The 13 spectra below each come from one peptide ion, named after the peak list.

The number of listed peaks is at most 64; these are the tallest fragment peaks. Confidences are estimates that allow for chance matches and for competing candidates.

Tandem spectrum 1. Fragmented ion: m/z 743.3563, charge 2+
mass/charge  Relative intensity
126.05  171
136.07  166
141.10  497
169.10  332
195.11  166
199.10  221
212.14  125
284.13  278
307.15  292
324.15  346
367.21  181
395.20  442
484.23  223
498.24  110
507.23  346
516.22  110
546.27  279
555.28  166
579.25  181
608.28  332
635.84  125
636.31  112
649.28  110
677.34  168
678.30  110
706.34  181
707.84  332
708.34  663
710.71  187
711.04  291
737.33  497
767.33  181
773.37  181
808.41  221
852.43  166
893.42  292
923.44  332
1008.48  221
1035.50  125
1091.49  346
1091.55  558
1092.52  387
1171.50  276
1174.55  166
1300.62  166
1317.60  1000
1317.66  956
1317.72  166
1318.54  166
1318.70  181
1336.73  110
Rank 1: APPEPADSLTEAC(cam)K
Certainty: almost certain
Modified residues: carbamidomethylation on C13
Calculated mass: 1484.6817 Da
Protein's organism: Homo sapiens
Residues whose order the peaks leave open: P3-E4, P5-D7, S8-L9, E11-A12, C13-K14
Ions assigned:
307.15  y2
507.23  y4
608.28  y5
808.41  y7
1091.49  y10
546.27  y10 2+
1317.60  y12
707.84  y13 2+
169.10  b2
395.20  b4
678.30  b7
141.10  a2
284.13  int. PAD

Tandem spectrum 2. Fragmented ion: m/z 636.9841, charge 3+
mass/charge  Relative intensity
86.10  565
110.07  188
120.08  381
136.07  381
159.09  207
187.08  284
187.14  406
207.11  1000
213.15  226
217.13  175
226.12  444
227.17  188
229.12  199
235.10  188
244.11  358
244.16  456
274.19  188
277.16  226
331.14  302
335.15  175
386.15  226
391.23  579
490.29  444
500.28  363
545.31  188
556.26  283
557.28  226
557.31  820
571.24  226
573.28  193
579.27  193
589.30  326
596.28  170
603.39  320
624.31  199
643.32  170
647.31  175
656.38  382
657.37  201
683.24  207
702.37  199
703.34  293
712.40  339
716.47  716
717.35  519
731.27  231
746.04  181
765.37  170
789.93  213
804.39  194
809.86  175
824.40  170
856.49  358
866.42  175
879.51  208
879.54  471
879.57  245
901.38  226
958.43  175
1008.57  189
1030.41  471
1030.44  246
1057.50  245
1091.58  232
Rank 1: VAC(cam)PQC(cam)NAEYLIVFPK
Certainty: almost certain
Modified residues: carbamidomethylation on C3 and carbamidomethylation on C6
Calculated mass: 1907.9274 Da
Protein's organism: Homo sapiens
Residues whose order the peaks leave open: V1-C3, P4-Q5, C6-A8, I12-V13, P15-K16
Ions assigned:
244.16  y2
391.23  y3
603.39  y5
716.47  y6
879.54  y7
1008.57  y8
331.14  b3
556.26  b5
901.38  b8
1030.41  b9
386.15  int. C(cam)PQ
86.10  imm. L/I
120.08  imm. F

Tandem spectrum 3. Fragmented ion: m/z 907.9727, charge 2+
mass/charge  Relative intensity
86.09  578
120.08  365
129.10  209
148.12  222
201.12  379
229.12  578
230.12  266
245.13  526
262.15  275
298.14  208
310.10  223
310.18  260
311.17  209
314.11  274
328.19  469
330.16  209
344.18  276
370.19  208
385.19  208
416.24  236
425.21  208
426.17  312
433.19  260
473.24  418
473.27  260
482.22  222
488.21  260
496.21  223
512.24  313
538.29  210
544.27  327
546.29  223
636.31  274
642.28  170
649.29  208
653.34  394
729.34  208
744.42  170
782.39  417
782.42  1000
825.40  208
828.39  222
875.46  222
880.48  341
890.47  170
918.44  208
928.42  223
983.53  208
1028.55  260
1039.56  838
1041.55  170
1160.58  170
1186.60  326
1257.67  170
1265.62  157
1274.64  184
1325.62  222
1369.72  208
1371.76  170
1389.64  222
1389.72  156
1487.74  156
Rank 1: LDVVDSFGTVPFLDYK
Certainty: highly likely
Modified residues: none
Calculated mass: 1813.9138 Da
Protein's organism: Homo sapiens
Residues whose order the peaks leave open: L1-D2, V4-S6, G8-F12, L13-D14, Y15-K16
Ions assigned:
310.18  y2
538.29  y4
1039.56  y9
1186.60  y10
1487.74  y13
229.12  b2
328.19  b3
201.12  a2
473.24  int. PFLD
86.09  imm. L/I
120.08  imm. F

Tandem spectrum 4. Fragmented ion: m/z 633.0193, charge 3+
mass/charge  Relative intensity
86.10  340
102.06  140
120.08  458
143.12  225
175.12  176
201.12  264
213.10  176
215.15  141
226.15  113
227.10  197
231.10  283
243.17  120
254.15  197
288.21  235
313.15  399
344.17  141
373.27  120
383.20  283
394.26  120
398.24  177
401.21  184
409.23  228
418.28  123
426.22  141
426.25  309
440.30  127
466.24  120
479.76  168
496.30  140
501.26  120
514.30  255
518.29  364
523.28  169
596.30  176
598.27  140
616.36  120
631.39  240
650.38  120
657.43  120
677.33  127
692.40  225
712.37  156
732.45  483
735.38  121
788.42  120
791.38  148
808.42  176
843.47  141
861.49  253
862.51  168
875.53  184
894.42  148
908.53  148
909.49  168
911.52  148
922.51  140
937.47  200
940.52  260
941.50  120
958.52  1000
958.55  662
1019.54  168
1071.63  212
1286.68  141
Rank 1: GLTEIPTNLPETITEIR
Certainty: highly likely
Modified residues: none
Calculated mass: 1896.0204 Da
Protein's organism: Homo sapiens
Residues whose order the peaks leave open: G1-E4, N8-L9, P10-T12, T14-R17
Ions assigned:
518.29  y4
631.39  y5
958.52  y8
479.76  y8 2+
1286.68  y11
401.21  b4
514.30  b5
712.37  b7
940.52  y8-H2O
941.50  y8-NH3
254.15  b3-H2O
808.42  b8-H2O
1019.54  b10-NH3
143.12  a2
313.15  int. PTN
86.10  imm. L/I
102.06  imm. E

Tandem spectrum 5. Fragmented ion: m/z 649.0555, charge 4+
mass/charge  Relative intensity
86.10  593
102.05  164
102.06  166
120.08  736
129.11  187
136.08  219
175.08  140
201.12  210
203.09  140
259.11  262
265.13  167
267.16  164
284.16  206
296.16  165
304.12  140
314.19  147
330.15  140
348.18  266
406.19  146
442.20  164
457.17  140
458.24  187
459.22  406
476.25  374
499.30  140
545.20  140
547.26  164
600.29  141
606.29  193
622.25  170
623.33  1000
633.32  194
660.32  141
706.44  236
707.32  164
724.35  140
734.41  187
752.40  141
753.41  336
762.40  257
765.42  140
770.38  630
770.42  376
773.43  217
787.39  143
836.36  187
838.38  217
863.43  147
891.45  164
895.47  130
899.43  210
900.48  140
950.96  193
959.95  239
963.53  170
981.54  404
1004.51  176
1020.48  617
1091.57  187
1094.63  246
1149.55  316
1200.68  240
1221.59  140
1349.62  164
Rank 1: GNSSESIEAIREYEEEFFQNSK
Certainty: highly likely
Modified residues: none
Calculated mass: 2592.1616 Da
Protein's organism: Homo sapiens
Residues whose order the peaks leave open: G1-S3, S4-I7, E8-E15, N20-K22
Ions assigned:
348.18  y3
476.25  y4
770.38  y6
899.43  y7
959.95  y15 2+
259.11  b3
458.24  y4-H2O
459.22  y4-NH3
606.29  y5-NH3
950.96  y15-H2O 2+
457.17  b5-H2O
86.10  imm. L/I
120.08  imm. F
136.08  imm. Y

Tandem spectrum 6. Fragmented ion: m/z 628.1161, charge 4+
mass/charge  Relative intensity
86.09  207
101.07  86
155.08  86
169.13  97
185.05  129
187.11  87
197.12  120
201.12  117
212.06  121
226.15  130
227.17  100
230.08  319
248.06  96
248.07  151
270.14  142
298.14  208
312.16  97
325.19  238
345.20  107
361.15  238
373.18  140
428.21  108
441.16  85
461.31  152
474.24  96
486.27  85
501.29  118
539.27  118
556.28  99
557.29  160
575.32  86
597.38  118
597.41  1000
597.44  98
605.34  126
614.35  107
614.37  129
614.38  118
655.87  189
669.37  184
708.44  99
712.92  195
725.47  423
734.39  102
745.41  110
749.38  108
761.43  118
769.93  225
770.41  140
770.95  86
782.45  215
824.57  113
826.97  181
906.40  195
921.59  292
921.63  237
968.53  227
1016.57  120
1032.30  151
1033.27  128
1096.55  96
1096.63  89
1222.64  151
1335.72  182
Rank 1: SC(cam)LITFKPGAFIPGVPVQPVLLR
Certainty: highly likely
Modified residues: carbamidomethylation on C2
Calculated mass: 2508.4291 Da
Protein's organism: Homo sapiens
Residues whose order the peaks leave open: S1-C2, T5-F11, P13-G14, P16-V17, P19-R23
Ions assigned:
597.41  y5
725.47  y6
921.59  y8
461.31  y8 2+
248.07  b2
361.15  b3
474.24  b4
1222.64  b11
1335.72  b12
745.41  b14 2+
708.44  y6-NH3
325.19  int. PVQ

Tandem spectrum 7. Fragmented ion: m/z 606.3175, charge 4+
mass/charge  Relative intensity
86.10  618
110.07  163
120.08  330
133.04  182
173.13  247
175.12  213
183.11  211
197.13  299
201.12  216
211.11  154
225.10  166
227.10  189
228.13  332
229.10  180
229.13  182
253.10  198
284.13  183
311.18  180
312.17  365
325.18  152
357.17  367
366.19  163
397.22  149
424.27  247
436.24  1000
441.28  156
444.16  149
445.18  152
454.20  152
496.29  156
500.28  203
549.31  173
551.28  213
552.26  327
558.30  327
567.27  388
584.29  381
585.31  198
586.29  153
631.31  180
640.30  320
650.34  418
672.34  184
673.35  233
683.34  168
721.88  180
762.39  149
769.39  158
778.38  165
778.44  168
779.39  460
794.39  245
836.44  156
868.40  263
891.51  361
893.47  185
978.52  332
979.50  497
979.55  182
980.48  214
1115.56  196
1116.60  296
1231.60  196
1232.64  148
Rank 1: INPVC(cam)PADLVIDHSIQVDFNR
Certainty: highly likely
Modified residues: carbamidomethylation on C5
Calculated mass: 2421.2111 Da
Protein's organism: Homo sapiens
Residues whose order the peaks leave open: I1-N2, P3-C5, P6-L9, I11-D12, H13-I15, Q16-D18, F19-N20
Ions assigned:
175.12  y1
436.24  y3
778.38  y6
1115.56  y9
672.34  y11 2+
721.88  y12 2+
228.13  b2
584.29  b5
980.48  b9
211.11  b2-NH3
567.27  b5-NH3
284.13  int. PAD
444.16  int. C(cam)PAD
86.10  imm. L/I
110.07  imm. H
120.08  imm. F
133.04  imm. C(cam)

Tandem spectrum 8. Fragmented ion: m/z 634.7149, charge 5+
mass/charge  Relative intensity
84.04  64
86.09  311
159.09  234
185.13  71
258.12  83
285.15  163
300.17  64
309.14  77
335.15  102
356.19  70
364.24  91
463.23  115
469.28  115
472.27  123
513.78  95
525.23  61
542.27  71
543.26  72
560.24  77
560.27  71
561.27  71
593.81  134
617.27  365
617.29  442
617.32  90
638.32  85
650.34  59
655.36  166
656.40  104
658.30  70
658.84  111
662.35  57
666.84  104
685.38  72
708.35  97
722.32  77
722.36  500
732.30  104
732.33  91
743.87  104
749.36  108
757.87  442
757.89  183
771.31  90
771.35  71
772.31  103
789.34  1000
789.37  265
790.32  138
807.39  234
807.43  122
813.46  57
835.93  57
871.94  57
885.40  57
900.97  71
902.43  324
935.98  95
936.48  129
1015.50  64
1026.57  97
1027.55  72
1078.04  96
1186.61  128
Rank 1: LLHSPHQNVC(cam)EQAVWALGNIIGDGPQC(cam)R
Certainty: highly likely
Modified residues: carbamidomethylation on C10 and carbamidomethylation on C27
Calculated mass: 3168.5346 Da
Protein's organism: Homo sapiens
Residues whose order the peaks leave open: L1-H3, S4-H6, N8-V9, W15-A16, L17-N19, P25-Q26, C27-R28
Ions assigned:
335.15  y2
560.27  y4
617.29  y5
309.14  y5 2+
732.30  y6
789.34  y7
902.43  y8
1015.50  y9
650.34  y12 2+
364.24  b3
685.38  b6
813.46  b7
1026.57  b9
513.78  b9 2+
1186.61  b10
593.81  b10 2+
658.30  b11 2+
722.36  b12 2+
757.87  b13 2+
807.39  b14 2+
935.98  b16 2+
1078.04  b19 2+
771.31  y7-H2O
772.31  y7-NH3
885.40  y8-NH3
749.36  b13-NH3 2+
356.19  int. ALGN
159.09  imm. W
936.48  b16 2+ isotope

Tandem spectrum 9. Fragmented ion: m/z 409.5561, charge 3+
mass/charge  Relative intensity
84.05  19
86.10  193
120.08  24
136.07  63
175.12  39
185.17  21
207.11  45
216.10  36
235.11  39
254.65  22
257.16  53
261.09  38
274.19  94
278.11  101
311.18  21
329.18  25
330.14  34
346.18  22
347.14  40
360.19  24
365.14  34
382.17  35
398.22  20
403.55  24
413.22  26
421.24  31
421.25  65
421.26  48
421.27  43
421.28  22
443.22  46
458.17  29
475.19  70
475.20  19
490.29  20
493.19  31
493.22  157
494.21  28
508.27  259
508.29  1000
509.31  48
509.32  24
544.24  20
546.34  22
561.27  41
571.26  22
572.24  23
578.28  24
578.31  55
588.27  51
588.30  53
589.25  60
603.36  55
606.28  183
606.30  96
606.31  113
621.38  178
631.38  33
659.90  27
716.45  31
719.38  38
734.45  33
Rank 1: YNSQLLSFVR
Certainty: almost certain
Modified residues: none
Calculated mass: 1225.6455 Da
Protein's organism: Homo sapiens
Residues whose order the peaks leave open: Y1-N2
Ions assigned:
175.12  y1
274.19  y2
421.26  y3
508.29  y4
254.65  y4 2+
621.38  y5
311.18  y5 2+
734.45  y6
278.11  b2
365.14  b3
606.28  b5
719.38  b6
257.16  y2-NH3
603.36  y5-H2O
716.45  y6-H2O
261.09  b2-NH3
347.14  b3-H2O
475.19  b4-H2O
588.27  b5-H2O
589.25  b5-NH3
403.55  precursor-H2O 3+
216.10  int. SQ
330.14  int. NSQ
443.22  int. NSQL
84.05  imm. Q-NH3
86.10  imm. L/I
120.08  imm. F
136.07  imm. Y

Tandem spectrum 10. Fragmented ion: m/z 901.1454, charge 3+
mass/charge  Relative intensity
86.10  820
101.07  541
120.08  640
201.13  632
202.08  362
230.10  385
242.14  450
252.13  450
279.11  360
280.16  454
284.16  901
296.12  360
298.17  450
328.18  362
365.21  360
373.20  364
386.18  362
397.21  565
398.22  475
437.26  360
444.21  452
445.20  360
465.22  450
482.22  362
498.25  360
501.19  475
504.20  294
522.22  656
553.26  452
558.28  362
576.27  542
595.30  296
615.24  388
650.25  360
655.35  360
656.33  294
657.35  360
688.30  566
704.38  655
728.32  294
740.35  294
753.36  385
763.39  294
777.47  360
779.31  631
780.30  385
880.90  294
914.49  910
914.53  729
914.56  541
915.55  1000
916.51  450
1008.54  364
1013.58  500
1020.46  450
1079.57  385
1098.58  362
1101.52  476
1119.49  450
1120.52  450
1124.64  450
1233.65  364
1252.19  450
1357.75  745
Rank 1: MFDQQEIQVLISGAQVPISLEDLK
Certainty: highly likely
Modified residues: none
Calculated mass: 2700.4044 Da
Protein's organism: Homo sapiens
Residues whose order the peaks leave open: M1-Q5, I7-Q8, L10-Q15, P17-I18, S19-K24
Ions assigned:
704.38  y6
914.53  y8
1013.58  y9
650.25  b5
779.31  b6
1020.46  b8
1119.49  b9
1124.64  y10-NH3
504.20  b4-H2O
1101.52  b9-H2O
86.10  imm. L/I
101.07  imm. Q

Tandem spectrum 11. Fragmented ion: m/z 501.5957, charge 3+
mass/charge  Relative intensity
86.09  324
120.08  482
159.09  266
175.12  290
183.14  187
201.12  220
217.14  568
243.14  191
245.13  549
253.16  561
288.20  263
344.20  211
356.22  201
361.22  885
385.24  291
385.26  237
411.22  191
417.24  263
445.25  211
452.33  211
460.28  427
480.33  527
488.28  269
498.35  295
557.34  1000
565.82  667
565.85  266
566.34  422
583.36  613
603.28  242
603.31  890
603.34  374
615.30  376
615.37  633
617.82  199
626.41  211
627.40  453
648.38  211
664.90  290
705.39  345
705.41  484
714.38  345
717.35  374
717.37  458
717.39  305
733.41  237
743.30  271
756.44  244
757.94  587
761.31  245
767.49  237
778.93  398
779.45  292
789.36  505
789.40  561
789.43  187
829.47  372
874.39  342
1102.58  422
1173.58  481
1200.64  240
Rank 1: ILEVC(cam)VWDAELR
Certainty: highly likely
Modified residues: carbamidomethylation on C5
Calculated mass: 1501.7599 Da
Protein's organism: Homo sapiens
Residues whose order the peaks leave open: I1-E3, V4-V6, A9-E10
Ions assigned:
175.12  y1
288.20  y2
488.28  y4
603.31  y5
356.22  b3
714.38  b6

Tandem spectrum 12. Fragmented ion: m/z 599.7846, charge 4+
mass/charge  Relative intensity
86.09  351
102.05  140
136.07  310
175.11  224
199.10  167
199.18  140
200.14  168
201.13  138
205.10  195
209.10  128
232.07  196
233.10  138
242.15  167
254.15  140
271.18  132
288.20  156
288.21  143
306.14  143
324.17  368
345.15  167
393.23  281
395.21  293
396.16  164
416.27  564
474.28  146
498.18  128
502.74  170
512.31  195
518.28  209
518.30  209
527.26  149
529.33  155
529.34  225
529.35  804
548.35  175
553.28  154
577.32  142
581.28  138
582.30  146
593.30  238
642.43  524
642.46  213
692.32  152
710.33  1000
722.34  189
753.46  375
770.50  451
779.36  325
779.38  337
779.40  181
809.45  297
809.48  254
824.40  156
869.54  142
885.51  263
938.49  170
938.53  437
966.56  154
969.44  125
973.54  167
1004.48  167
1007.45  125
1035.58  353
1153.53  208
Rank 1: AC(cam)LISLGYDIGNDPQGEAEFAR
Certainty: highly likely
Modified residues: carbamidomethylation on C2
Calculated mass: 2395.1114 Da
Protein's organism: Homo sapiens
Residues whose order the peaks leave open: A1-C2, I4-D13, P14-Q15, A18-E19, F20-R22
Ions assigned:
393.23  y3
593.30  y5
722.34  y6
779.36  y7
1004.48  y9
502.74  y9 2+
232.07  b2
345.15  b3
527.26  b5-H2O
86.09  imm. L/I
102.05  imm. E

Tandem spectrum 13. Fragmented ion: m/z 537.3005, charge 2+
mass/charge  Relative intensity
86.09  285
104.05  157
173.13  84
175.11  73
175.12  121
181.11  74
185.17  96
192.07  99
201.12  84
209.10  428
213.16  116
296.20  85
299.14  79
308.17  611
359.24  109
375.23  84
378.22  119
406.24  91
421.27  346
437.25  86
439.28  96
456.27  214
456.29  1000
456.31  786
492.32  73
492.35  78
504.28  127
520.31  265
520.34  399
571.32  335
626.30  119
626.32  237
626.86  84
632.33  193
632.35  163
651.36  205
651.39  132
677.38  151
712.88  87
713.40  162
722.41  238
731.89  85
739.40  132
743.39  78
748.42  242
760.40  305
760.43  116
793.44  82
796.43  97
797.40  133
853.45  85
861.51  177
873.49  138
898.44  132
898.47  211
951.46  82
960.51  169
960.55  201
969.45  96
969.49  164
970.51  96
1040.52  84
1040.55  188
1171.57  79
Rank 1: ISLQQELSR
Certainty: almost certain
Modified residues: none
Calculated mass: 1072.5877 Da
Protein's organism: Homo sapiens
Residues whose order the peaks leave open: L7-S8
Ions assigned:
175.12  y1
375.23  y3
504.28  y4
632.33  y5
760.40  y6
873.49  y7
437.25  y7 2+
960.51  y8
201.12  b2
296.20  b3-H2O
173.13  a2
86.09  imm. L/I

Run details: The material is from Homo sapiens. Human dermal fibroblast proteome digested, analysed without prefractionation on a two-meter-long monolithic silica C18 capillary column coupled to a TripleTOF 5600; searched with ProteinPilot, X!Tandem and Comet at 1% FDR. Digestion protease: trypsin. The instrument was TripleTOF 5600.